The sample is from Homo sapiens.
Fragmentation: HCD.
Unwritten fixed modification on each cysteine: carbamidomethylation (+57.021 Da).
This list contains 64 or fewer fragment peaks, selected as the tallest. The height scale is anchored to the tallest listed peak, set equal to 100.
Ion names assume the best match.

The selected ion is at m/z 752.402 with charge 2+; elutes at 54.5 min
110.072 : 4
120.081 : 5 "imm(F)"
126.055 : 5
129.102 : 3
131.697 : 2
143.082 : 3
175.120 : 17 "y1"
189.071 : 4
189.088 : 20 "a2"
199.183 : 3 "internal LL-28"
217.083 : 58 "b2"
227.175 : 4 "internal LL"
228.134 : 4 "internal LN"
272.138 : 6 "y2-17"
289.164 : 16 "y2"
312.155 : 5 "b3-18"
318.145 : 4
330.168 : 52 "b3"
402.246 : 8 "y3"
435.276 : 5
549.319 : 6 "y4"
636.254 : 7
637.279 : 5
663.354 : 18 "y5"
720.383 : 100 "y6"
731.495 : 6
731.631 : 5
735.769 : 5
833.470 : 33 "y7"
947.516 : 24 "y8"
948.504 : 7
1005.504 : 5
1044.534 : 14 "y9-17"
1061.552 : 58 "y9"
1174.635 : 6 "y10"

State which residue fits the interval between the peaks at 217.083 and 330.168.
That is a gap of 113.085, so it matches leucine or isoleucine (L/I) (residue mass 113.084).

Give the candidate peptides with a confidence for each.
SELLNNLGNFINR
Match confidence: 0.99